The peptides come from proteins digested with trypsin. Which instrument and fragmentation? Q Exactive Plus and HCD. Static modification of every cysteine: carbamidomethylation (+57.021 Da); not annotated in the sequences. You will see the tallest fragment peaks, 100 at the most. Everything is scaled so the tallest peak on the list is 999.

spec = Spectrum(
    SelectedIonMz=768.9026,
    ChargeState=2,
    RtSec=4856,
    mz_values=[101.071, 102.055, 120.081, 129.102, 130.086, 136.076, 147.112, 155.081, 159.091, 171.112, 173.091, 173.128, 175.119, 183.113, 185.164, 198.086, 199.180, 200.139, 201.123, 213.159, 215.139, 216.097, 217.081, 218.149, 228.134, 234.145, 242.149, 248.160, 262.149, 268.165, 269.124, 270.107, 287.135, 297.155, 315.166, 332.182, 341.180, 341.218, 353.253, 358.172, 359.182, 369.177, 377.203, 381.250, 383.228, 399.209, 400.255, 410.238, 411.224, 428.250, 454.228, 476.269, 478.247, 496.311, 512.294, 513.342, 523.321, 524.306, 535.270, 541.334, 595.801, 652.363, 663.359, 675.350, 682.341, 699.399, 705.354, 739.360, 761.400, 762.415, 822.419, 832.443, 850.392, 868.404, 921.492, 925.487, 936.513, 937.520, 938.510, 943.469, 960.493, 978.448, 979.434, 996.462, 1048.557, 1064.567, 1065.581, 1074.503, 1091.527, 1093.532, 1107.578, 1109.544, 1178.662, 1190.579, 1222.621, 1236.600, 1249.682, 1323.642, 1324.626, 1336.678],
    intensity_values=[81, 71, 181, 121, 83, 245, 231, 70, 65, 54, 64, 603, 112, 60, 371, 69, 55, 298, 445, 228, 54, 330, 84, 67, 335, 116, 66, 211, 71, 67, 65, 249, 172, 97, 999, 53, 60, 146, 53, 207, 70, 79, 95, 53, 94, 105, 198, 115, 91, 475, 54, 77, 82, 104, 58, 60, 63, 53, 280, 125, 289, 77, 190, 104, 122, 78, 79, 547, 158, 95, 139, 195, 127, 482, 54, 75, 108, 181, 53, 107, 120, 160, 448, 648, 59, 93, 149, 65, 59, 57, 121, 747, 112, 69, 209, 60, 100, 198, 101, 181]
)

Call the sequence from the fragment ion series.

The precursor at m/z 768.9026 with charge 2+ has a neutral mass of 1535.791 Da.

The y-ion series, read from the C-terminus, with a start of 19.018 (water plus a proton):
y1 147.112: +128.094 = K
y2 248.160: +101.048 = T
y3 377.203: +129.043 = E
y4 478.247: +101.044 = T
y5 535.270: +57.023 = G
y6 682.341: +147.071 = F
y7 739.360: +57.019 = G
y8 868.404: +129.044 = E
y9 996.462: +128.058 = Q
y10 1109.544: +113.082 = L/I
y11 1222.621: +113.077 = L/I
y12 1336.678: +114.057 = N
Interval from the last y ion to the full peptide (MH+): 200.12 = tentatively L/I + S, or T + V, order unknown

Starting from a proton (1.007), the b series reads from the N-terminus:
b2 201.123: +200.116 = tentatively L/I + S, or T + V, order unknown
b3 315.166: +114.043 = N
b4 428.250: +113.084 = L/I
b5 541.334: +113.084 = L/I

Combined: {200.116}NLLQEGFGTETK. These steps give only the mass of each gap. L stands for leucine or isoleucine, which have the same mass.

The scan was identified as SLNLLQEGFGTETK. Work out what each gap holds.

200.116: SL, 200.116 by calculation
The peptide's calculated mass is 1535.783 Da.

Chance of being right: 99%
Assigned peaks: 101.07 [imm(Q)], 102.06 [imm(E)], 120.08 [imm(F)], 129.10 [y(1)-H2O], 130.09 [y(1)-NH3], 147.11 [y(1)], 173.13 [a(2)], 183.11 [b(2)-H2O], 200.14 [int. LN-CO], 201.12 [b(2)], 228.13 [int. LN], 242.15 [int. LQ], 248.16 [y(2)], 297.16 [b(3)-H2O], 315.17 [b(3)], 341.22 [int. LNL], 377.20 [y(3)], 400.26 [a(4)], 410.24 [b(4)-H2O], 411.22 [b(4)-NH3], 428.25 [b(4)], 478.25 [y(4)], 513.34 [a(5)], 523.32 [b(5)-H2O], 524.31 [b(5)-NH3], 535.27 [y(5)], 541.33 [b(5)], 652.36 [b(6)-NH3], 682.34 [y(6)], 739.36 [y(7)], 850.39 [y(8)-H2O], 868.40 [y(8)], 978.45 [y(9)-H2O], 979.43 [y(9)-NH3], 996.46 [y(9)], 1091.53 [y(10)-H2O], 1109.54 [y(10)], 1222.62 [y(11)], 1336.68 [y(12)]